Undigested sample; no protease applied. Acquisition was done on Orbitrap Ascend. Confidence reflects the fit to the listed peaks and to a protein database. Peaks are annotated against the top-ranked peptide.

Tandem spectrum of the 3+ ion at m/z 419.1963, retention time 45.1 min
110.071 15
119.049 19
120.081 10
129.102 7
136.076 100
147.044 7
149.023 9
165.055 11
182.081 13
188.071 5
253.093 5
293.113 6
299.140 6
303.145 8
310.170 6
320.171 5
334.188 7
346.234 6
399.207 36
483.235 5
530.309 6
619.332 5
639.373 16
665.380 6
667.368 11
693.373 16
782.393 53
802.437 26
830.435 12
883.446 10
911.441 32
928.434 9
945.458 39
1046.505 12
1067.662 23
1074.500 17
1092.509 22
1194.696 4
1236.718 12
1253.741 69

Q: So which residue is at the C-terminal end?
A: Tyrosine, symbol Y.

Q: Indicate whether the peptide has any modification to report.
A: Nope.

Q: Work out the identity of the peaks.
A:
- 110.071: imm H
- 136.076: imm Y
- 182.081: y1
- 253.093: int(HD)
- 293.113: y2-H2O
- 299.140: a2
- 320.171: int(YR)
- 483.235: b3
- 530.309: int(YRPL)
- 665.380: a5
- 693.373: b5
- 802.437: a6
- 830.435: b6
- 911.441: y7-H2O
- 928.434: b7-NH3
- 945.458: b7
- 1046.505: a8
- 1074.500: b8
- 1092.509: y8

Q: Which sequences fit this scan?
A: YYRPLHDEY, probability 98%

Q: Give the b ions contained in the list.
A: b3, b5, b6, b7 and b8.